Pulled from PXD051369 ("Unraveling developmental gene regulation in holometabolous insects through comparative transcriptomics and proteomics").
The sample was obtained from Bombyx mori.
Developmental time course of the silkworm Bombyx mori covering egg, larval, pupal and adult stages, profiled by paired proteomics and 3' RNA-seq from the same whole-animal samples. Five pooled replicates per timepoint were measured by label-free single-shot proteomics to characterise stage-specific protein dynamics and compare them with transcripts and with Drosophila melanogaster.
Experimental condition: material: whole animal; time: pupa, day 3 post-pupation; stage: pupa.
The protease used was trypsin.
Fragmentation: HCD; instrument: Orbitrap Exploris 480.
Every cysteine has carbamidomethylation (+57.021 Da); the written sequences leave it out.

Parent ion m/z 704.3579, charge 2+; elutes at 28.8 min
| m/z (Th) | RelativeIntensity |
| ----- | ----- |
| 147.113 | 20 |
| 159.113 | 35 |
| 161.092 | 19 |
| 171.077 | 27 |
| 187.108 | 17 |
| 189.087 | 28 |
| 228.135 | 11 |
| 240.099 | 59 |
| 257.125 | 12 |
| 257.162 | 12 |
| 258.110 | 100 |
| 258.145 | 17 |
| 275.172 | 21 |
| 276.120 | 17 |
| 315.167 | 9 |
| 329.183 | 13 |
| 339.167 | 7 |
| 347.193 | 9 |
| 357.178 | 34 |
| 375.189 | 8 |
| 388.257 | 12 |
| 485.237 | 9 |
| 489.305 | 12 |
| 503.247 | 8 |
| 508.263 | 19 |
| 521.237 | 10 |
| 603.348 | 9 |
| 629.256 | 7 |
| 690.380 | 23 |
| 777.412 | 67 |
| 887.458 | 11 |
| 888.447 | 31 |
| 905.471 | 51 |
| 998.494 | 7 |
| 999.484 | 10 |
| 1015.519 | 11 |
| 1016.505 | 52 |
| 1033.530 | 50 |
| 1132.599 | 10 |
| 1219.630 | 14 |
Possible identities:
* STSVQQSSNTLQK (99%)
PTMs: none
Formula: C56H98N18O24
Calculated monoisotopic mass: 1406.7001 Da
Measured neutral mass: 1406.701 Da
Order not shown by the fragments: S1-T2
Interpreted peaks: {"y1": 147.113, "internal-SV-CO": 159.113, "a2": 161.092, "b2-H2O": 171.077, "internal-SV": 187.108, "b2": 189.087, "internal-VQ": 228.135, "internal-QQ": 257.125, "y2-H2O": 257.162, "b3-H2O": 258.110, "y2-NH3": 258.145, "y2": 275.172, "b3": 276.120, "internal-SVQ": 315.167, "internal-NTL": 329.183, "a4": 347.193, "b4-H2O": 357.178, "b4": 375.189, "y3": 388.257, "b5-H2O": 485.237, "y4": 489.305, "b5": 503.247, "y9-H2O++": 508.263, "y5": 603.348, "y6": 690.380, "y7": 777.412, "y8-H2O": 887.458, "y8-NH3": 888.447, "y8": 905.471, "y9-H2O": 1015.519, "y9-NH3": 1016.505, "y9": 1033.530, "y10": 1132.599, "y11": 1219.630}